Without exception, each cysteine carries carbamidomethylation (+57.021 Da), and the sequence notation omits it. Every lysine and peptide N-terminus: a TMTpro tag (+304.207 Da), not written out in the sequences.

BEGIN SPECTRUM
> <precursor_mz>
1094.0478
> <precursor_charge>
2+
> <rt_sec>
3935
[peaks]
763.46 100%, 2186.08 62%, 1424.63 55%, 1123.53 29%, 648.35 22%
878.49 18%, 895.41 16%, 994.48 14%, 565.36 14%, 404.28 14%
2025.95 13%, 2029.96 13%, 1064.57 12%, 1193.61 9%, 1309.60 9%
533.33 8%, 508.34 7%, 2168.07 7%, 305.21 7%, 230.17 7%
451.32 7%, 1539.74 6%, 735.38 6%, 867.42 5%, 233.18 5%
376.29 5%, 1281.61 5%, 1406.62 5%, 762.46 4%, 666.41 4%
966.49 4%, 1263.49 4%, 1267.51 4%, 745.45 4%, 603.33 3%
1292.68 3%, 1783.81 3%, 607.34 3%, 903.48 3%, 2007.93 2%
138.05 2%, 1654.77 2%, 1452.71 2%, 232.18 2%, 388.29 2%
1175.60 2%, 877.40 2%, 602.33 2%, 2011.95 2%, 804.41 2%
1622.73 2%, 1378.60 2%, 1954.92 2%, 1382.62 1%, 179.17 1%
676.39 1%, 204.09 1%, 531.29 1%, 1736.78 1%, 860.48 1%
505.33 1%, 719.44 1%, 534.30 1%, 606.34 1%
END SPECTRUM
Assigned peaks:
- 451.32: y1+ +K
- 508.34: y2+ +G
- 565.36: y3+ +G
- 666.41: y4+ +T
- 763.46: y5+ +P
- 878.49: y6+ +D
- 1064.57: y7+ +W
- 1193.61: y8+ +E
- 1292.68: y9+ +V
- 1452.71: y10+ +C
- 1539.74: y11+ +S
- 1654.77: y12+ +D
- 1783.81: y13+ +E
- 404.28: b1+ +V
- 533.33: b2+ +E
- 648.35: b3+ +D
- 735.38: b4+ +S
- 895.41: b5+ +C
- 994.48: b6+ +V
- 1123.53: b7+ +E
- 1309.60: b8+ +W
- 1424.63: b9+ +D
- 1622.73: b11+ +PT
- 1736.78: b13+ +GG
- 745.45: y5-H2O+
- 860.48: y6-H2O+
- 1175.60: y8-H2O+
- 877.40: b5-H2O+
- 1406.62: b9-H2O+
- 376.29: a1+
- 505.33: a2+
- 867.42: a5+
- 966.49: a6+
- 1281.61: a8+
- 305.21: tag ion
Sequence: VEDSCVEWDPTGGK (confidence 0.99)
Modified residues: only the fixed ones
Monoisotopic mass: 2186.0811 Da
Error: -0.0 ppm
Matched intensity: 72%
Bonds covered: 13 of 13
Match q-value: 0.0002
Measured neutral mass: 2186.081 Da
Order not shown by the fragments: none

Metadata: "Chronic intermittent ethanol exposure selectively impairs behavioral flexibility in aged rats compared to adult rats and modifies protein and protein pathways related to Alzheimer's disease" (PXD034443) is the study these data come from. Organism: Rattus norvegicus. The sample: material: hippocampus; time: aged (70 weeks old at start); tmt mix: ethanol gavage and water gavage rats; fraction: 16. Protease for the digest: trypsin. Which instrument? Q Exactive HF.